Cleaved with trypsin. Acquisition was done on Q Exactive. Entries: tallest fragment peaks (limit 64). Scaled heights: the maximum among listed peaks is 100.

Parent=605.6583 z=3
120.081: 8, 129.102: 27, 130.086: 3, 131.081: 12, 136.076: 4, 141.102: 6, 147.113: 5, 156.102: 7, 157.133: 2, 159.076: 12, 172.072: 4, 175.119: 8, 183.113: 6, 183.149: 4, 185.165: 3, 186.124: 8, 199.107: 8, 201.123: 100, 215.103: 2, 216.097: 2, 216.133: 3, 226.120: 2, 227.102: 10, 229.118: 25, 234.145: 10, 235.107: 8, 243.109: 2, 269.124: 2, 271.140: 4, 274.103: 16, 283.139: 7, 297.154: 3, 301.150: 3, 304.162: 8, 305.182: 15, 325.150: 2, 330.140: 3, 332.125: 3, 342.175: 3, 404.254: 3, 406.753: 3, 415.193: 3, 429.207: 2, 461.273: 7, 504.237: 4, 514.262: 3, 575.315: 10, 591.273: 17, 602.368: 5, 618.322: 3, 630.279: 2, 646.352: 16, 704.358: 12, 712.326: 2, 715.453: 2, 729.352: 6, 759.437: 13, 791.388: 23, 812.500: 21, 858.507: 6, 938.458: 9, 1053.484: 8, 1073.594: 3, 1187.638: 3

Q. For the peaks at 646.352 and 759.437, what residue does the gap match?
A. Delta = 113.085; match: leucine or isoleucine (L/I) (residue mass 113.084).

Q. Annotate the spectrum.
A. 129.102 y1-H2O, 130.086 y1-NH3, 131.081 AS-CO internal, 147.113 y1, 159.076 AS internal, 172.072 NG internal, 186.124 GK internal, 201.123 a2, 215.103 VD internal, 216.097 SQ internal, 216.133 y2-H2O, 229.118 b2, 234.145 y2, 243.109 ANG internal, 271.140 NGV internal, 301.150 DGK internal, 305.182 y3, 330.140 NSQ internal, 342.175 ANGV internal, 404.254 y4, 415.193 DGKN internal, 429.207 NSQV internal, 461.273 y5, 575.315 y6, 646.352 y7, 759.437 y8, 858.507 y9, 1073.594 y11, 1187.638 y12

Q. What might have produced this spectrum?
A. DIVDGKNSQVLANGVASK
Certainty: 0.99

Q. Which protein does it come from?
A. 40S ribosomal protein S18 (AA0117_g1070, A0A177DXZ8, Alternaria alternata), residues 91 to 108.

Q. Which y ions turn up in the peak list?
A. y1, y2, y3, y4, y5, y6, y7, y8, y9, y11 and y12.

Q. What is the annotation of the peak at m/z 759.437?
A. m/z 759.437 is labelled y8, which refers to the last 8 residues (LANGVASK), charge 1+.